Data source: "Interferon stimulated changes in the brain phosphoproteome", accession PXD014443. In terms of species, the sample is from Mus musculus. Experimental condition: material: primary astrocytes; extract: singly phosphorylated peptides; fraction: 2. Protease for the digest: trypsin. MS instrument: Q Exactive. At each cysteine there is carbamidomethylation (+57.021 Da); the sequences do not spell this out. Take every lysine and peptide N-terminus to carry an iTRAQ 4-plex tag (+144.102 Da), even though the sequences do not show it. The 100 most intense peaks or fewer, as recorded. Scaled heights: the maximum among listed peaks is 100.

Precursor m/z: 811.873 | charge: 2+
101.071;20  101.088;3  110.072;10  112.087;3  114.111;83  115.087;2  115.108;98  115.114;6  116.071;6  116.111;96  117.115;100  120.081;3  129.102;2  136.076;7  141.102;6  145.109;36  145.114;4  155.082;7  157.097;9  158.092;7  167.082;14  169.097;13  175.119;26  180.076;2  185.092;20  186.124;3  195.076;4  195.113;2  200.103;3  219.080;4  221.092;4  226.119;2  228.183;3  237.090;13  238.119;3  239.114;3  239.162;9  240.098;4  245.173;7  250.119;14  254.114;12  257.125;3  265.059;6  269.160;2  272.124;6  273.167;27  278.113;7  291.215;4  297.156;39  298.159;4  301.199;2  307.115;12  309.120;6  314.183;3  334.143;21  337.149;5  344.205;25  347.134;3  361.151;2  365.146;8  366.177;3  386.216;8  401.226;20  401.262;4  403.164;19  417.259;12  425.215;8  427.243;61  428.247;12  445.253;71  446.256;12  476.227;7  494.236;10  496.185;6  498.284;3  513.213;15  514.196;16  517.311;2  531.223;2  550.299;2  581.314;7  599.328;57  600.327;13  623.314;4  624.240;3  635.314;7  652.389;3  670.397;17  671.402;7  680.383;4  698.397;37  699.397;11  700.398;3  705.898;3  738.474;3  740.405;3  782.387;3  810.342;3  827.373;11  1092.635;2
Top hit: QATPGVPAQQS[+79.9663]PSM - almost certain
Modifications: phosphorylation on S11
Calculated monoisotopic mass: 1621.7293 Da
Cleavages seen: 7 of 13
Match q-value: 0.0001
Precursor neutral mass: 1621.731 Da
Order taken from the database: P4-G5, P7-S11, S13-M14
Ion assignments:
237.090	y2
334.143	y3
273.167	b1
344.205	b2
445.253	b3
599.328	b5
698.397	b6
219.080	y2-H2O
403.164	y4-H3PO4
531.223	y5-H3PO4
827.373	y8-H3PO4
427.243	b3-H2O
581.314	b5-H2O
680.383	b6-H2O
245.173	a1
417.259	a3
670.397	a6
129.102	internal GV-CO
141.102	internal PA-CO
155.082	internal PG
157.097	internal GV
167.082	internal PS-H2O
169.097	internal PA
185.092	internal PS
200.103	internal AQ
257.125	internal QQ
265.059	internal S[+79.9663]P
297.156	internal PAQ
425.215	internal PAQQ
550.299	internal PGVPAQ
101.071	imm Q
145.109	tag ion
114.111	reporter
115.108	reporter
115.114	reporter
116.111	reporter
117.115	reporter
298.159	internal PAQ isotope
428.247	b3-H2O isotope
446.256	b3 isotope
600.327	b5 isotope
671.402	a6 isotope
699.397	b6 isotope
700.398	b6 2nd isotope